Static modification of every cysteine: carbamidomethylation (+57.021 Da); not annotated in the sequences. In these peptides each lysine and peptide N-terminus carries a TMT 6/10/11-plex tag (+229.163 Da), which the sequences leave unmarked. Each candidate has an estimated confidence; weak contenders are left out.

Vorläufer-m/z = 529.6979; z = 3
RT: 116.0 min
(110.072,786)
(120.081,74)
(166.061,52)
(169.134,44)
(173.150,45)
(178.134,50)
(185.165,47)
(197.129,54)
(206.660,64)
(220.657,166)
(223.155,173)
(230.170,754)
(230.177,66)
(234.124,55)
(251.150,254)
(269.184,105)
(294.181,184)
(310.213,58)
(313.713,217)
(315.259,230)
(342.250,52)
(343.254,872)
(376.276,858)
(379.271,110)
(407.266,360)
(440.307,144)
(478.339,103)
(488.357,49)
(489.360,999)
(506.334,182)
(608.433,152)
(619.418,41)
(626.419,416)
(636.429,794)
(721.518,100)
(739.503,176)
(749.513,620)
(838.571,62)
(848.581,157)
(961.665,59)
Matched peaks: immonium H at 110.072, int. PV-CO at 169.134, int. PV at 197.129, int. LH-CO at 223.155, cleaved tag at 230.170, int. LH at 251.150, int. PPV at 294.181, int. PVL at 310.213, y3++ at 313.713, a1 at 315.259, b1 at 343.254, y1 at 376.276, int. PPVL at 407.266, b2 at 440.307, y2 at 489.360, int. PPVLV at 506.334, a4 at 608.433, int. PPVLVL at 619.418, y3 at 626.419, b4 at 636.429, a5 at 721.518, y4 at 739.503, b5 at 749.513, y5 at 838.571, b6 at 848.581, b7 at 961.665
Sequence: LPPVLVLHLK - 0.99
Chemical formula: C72[13C]8H137N15[15N]2O15
Calculated monoisotopic mass: 1586.0689 Da
Mass error: +1.9 ppm
Intensity explained: 89%
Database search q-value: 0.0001
From protein: Ubiquitin carboxyl-terminal hydrolase 10 (USP10, Q14694)
Protein positions: 678-687
Measured neutral mass: 1586.072 Da

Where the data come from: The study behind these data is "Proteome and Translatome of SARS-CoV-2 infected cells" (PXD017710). The sample under study is from Homo sapiens. Experimental condition: run type: fraction series; material: cells; fraction: 8. Digested with trypsin. The peptide ions were fragmented by HCD; the mass spectrometer was Q Exactive HF.